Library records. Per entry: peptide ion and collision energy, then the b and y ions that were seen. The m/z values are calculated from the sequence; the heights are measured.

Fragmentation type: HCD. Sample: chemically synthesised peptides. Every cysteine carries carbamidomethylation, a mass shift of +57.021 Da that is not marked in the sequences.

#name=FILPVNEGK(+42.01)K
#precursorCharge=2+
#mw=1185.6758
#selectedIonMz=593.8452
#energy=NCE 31
n	Peak m/z	RA	annotation
1	147.113	2	y1
2	261.160	63	b2
3	317.218	2	y2
4	374.244	11	b3
5	407.227	37	y7++
6	463.769	24	y8++
7	503.282	4	y4
8	617.325	14	y5
9	716.394	8	y6
10	813.446	100	y7
11	926.531	35	y8
12	1039.615	1	y9

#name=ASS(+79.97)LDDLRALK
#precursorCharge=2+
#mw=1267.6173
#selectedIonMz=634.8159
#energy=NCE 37
n	Peak m/z	RA	annotation
1	147.113	56	y1
2	159.076	17	b2
3	260.197	12	y2
4	300.713	6	y5++
5	326.075	6	b3
6	331.234	10	y3
7	358.227	11	y6++
8	415.740	4	y7++
9	487.335	15	y4
10	600.419	90	y5
11	715.446	70	y6
12	830.473	100	y7
13	943.557	63	y8

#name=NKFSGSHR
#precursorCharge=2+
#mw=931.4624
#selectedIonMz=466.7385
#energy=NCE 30
n	Peak m/z	RA	annotation
1	175.119	14	y1
2	243.145	15	b2
3	312.178	2	y2
4	345.670	2	y6++
5	390.214	12	b3
6	399.210	2	y3
7	409.717	14	y7++
8	456.231	10	y4
9	477.246	1	b4
10	543.263	61	y5
11	690.332	100	y6
12	758.358	1	b7
13	818.427	1	y7

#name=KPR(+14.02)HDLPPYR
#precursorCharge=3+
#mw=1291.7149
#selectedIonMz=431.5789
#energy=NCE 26
n	Peak m/z	RA	annotation
1	175.119	5	y1
2	266.648	41	y4++
3	267.169	1	b4++
4	324.682	21	b5++
5	338.182	1	y2
6	381.224	40	b6++
7	429.751	9	b7++
8	435.235	26	y3
9	449.233	1	y7++
10	478.277	1	b8++
11	532.288	62	y4
12	534.291	3	y8++
13	559.809	1	b9++
14	582.817	100	y9++
15	645.372	15	y5
16	648.358	6	b5
17	760.399	3	y6
18	761.442	12	b6
19	897.458	1	y7

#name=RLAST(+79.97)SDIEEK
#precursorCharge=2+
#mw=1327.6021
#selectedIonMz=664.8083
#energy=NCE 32
n	Peak m/z	RA	annotation
1	147.113	85	y1
2	270.192	15	b2
3	276.155	100	y2
4	341.230	13	b3
5	405.198	36	y3
6	428.262	8	b4
7	518.282	62	y4
8	609.276	5	b5
9	633.309	8	y5
10	720.341	38	y6
11	811.335	74	b7
12	924.419	36	b8
13	1053.461	59	b9
14	1182.504	29	b10

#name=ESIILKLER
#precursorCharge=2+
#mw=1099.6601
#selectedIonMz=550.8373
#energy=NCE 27
n	Peak m/z	RA	annotation
1	175.119	14	y1
2	217.082	15	b2
3	304.162	8	y2
4	329.716	4	y5++
5	330.166	34	b3
6	386.258	24	y6++
7	417.246	27	y3
8	442.800	39	y7++
9	443.250	18	b4
10	486.316	36	y8++
11	545.341	64	y4
12	556.334	4	b5
13	658.425	100	y5
14	771.509	68	y6
15	797.513	3	b7
16	884.593	14	y7
17	926.556	6	b8
18	971.625	2	y8

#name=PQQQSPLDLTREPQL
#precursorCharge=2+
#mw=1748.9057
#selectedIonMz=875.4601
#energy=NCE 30
n	Peak m/z	RA	annotation
1	132.102	6	y1
2	226.119	100	b2
3	260.160	4	y2
4	354.177	59	b3
5	357.213	34	y3
6	482.236	27	b4
7	486.256	6	y4
8	569.268	24	b5
9	642.357	19	y5
10	666.321	3	b6
11	697.357	6	b12++
12	743.405	18	y6
13	745.884	3	b13++
14	779.405	3	b7
15	809.913	14	b14++
16	856.489	27	y7
17	894.432	9	b8
18	971.516	15	y8
19	1084.600	5	y9
20	1181.652	90	y10
21	1264.664	6	b11
22	1268.684	50	y11
23	1393.707	13	b12
24	1396.743	18	y12
25	1524.802	18	y13

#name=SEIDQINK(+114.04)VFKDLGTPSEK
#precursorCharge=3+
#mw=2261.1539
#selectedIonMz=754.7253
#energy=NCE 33
n	Peak m/z	RA	annotation
1	147.113	11	y1
2	217.082	100	b2
3	276.155	5	y2
4	330.166	8	b3
5	363.187	7	y3
6	445.193	7	b4
7	460.240	67	y4
8	487.761	5	y9++
9	561.288	12	y5
10	573.251	5	b5
11	610.830	4	y11++
12	618.309	19	y6
13	686.336	5	b6
14	731.393	22	y7
15	731.899	10	y12++
16	788.920	40	y13++
17	845.462	32	y14++
18	846.420	28	y8
19	909.491	19	y15++
20	967.005	54	y16++
21	974.515	15	y9
22	1023.547	21	y17++
23	1042.516	2	b8
24	1121.584	26	y10
25	1220.652	17	y11
26	1462.790	4	y12
27	1576.833	4	y13

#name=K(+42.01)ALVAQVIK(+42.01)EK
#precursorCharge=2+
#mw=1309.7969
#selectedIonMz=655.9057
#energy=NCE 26
n	Peak m/z	RA	annotation
1	147.113	3	y1
2	242.150	60	b2
3	276.155	7	y2
4	355.234	79	b3
5	446.261	19	y3
6	454.302	24	b4
7	525.340	8	b5
8	535.334	2	y9++
9	559.345	16	y4
10	653.398	4	b6
11	658.413	13	y5
12	752.466	5	b7
13	786.472	25	y6
14	857.509	100	y7
15	865.551	4	b8
16	956.578	64	y8
17	1035.656	2	b9
18	1069.662	70	y9
19	1140.699	14	y10
20	1164.699	2	b10

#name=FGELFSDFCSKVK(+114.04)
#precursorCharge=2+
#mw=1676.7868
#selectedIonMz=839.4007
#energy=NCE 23
n	Peak m/z	RA	annotation
1	261.156	74	y1
2	334.140	41	b3
3	360.224	21	y2
4	447.224	42	b4
5	488.319	10	y3
6	575.351	21	y4
7	594.292	27	b5
8	616.292	9	y9++
9	672.834	11	y10++
10	681.324	9	b6
11	735.382	22	y5
12	737.356	13	y11++
13	796.351	21	b7
14	882.450	34	y6
15	943.420	10	b8
16	997.477	32	y7
17	1084.509	100	y8
18	1103.450	11	b9
19	1231.578	69	y9
20	1318.577	19	b11
21	1344.662	14	y10
22	1417.646	52	b12